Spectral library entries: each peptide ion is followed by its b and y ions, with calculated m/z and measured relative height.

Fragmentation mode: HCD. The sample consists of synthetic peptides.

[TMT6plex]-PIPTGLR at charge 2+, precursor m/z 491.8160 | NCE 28
175.119 100 y1
288.203 3 y2
327.223 4 b1
345.224 4 y3
440.307 99 b2
446.272 17 y4
537.360 2 b3
543.325 68 y5
638.407 23 b4
656.409 12 y6
695.429 83 b5
808.513 54 b6

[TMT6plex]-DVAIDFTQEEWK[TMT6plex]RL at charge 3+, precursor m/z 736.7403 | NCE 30
288.203 3 y2
323.234 2 y3++
345.197 37 b1
416.274 33 y4++
444.266 15 b2
480.795 24 y5++
515.303 22 b3
609.346 5 y7++
628.387 15 b4
645.461 1 y3
659.869 6 y8++
733.404 100 y9++
743.414 67 b5
790.917 7 y10++
847.459 7 y11++
882.978 10 y12++
890.482 8 b6
932.512 12 y13++
960.583 2 y5
961.009 3 b12++
991.530 6 b7
1119.588 2 b8
1217.684 2 y7
1248.631 4 b9
1318.732 2 y8
1377.674 3 b10

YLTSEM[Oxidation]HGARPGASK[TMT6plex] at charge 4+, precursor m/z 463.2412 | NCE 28
277.155 7 b2
344.713 1 y5++
370.551 2 y9+++
419.563 4 y10+++
458.282 1 y7++
462.577 4 y11+++
463.308 58 y2
486.793 13 y8++
491.587 12 y12+++
525.270 100 y13+++
555.323 11 y9++
562.965 23 y14+++
628.840 3 y10++
688.419 2 y5
693.362 2 y11++
736.878 2 y12++

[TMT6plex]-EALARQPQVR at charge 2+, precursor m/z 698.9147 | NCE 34
175.119 100 y1
274.187 10 y2
359.213 40 b1
385.740 10 b5++
430.250 25 b2
449.769 10 b6++
499.299 30 y4
519.812 50 y9++
543.334 30 b3
562.325 25 b8++
611.859 15 b9++
614.371 20 b4
627.357 15 y5
770.472 15 b5
898.531 5 b6
1038.617 5 y9
1123.642 10 b8
1222.711 45 b9

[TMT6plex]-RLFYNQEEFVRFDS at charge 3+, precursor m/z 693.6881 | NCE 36
106.050 6 y1
193.639 20 b1++
221.077 14 y2
250.181 6 b2++
323.716 9 b3++
368.145 6 y3
386.271 11 b1
405.247 11 b4++
462.269 43 b5++
499.355 3 b2
524.246 29 y4
526.298 43 b6++
590.819 71 b7++
623.315 31 y5
646.424 9 b3
655.341 100 b8++
728.875 57 b9++
770.383 71 y6
778.409 23 b10++
809.487 11 b4
899.426 49 y7
923.530 11 b5
1028.468 29 y8
1270.570 9 y10

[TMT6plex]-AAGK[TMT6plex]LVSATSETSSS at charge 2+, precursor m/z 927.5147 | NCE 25
193.082 2 y2
280.114 3 y3
301.207 16 b1
372.244 9 b2
381.162 6 y4
429.266 2 b3
510.204 4 y5
543.358 13 b7++
578.876 17 b8++
597.236 6 y6
629.400 39 b9++
672.916 24 b10++
698.284 8 y7
737.438 89 b11++
769.321 6 y8
786.524 8 b4
787.961 100 b12++
831.477 89 b13++
856.353 13 y9
874.993 93 b14++
955.421 4 y10
998.676 25 b6
1085.708 9 b7
1156.745 8 b8
1257.793 5 b9
1473.868 3 b11

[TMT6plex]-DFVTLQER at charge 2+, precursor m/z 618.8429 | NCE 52
175.119 56 y1
304.162 9 y2
345.197 100 b1
432.220 3 y3
492.266 78 b2
545.304 4 y4
591.334 32 b3
646.352 4 y5
692.382 12 b4
892.489 2 y7

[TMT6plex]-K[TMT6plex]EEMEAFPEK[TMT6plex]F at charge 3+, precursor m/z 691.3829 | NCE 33
294.218 3 b1++
358.739 11 b2++
375.223 23 y4++
423.260 32 b3++
448.758 5 y5++
488.781 15 b4++
523.344 23 y2
553.302 83 b5++
587.428 3 b1
588.820 100 b6++
652.387 15 y3
662.355 57 b7++
710.881 2 b8++
716.471 2 b2
749.440 93 y4
775.402 4 b9++
845.513 3 b3
896.508 12 y5
967.545 9 y6
976.554 2 b4
1096.588 3 y7
1105.596 7 b5
1176.633 10 b6
1227.628 3 y8
1323.702 8 b7

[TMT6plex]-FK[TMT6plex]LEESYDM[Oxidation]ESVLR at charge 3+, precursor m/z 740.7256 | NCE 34
175.119 45 y1
288.203 5 y2
367.752 14 b2++
377.239 9 b1
387.271 5 y3
424.294 12 b3++
474.303 26 y4
488.815 38 b4++
553.337 40 b5++
596.853 26 b6++
603.346 9 y5
678.384 15 b7++
735.898 100 b8++
750.381 9 y6
809.415 8 b9++
865.408 3 y7
873.937 9 b10++
917.453 11 b11++
922.469 3 y13++
966.987 3 b12++
1023.529 3 b13++
1105.666 3 b5
1115.504 5 y9

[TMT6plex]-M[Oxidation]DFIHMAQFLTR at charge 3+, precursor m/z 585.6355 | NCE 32
175.119 14 y1
276.167 6 y2
389.251 7 y3
433.731 1 y7++
445.226 63 b5++
492.233 23 b2
502.261 43 y8++
510.746 13 b6++
536.319 21 y4
546.264 11 b7++
558.803 2 y9++
610.294 8 b8++
632.337 6 y10++
639.301 37 b3
664.378 35 y5
683.828 4 b9++
735.415 100 y6
752.385 75 b4
866.455 92 y7
889.444 5 b5
1003.514 22 y8
1116.598 1 y9

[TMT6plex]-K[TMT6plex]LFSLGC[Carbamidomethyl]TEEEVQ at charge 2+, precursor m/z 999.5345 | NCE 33
147.076 14 y1
246.145 9 y2
552.863 2 b6++
587.428 6 b1
632.878 9 b7++
683.402 10 b8++
700.512 4 b2
747.923 31 b9++
812.444 50 b10++
847.581 5 b3
876.966 100 b11++
926.500 23 b12++
934.613 4 b4
1047.697 5 b5
1104.718 3 b6
1264.749 3 b7
1365.797 1 b8
1494.839 2 b9
1623.882 2 b10
1752.924 2 b11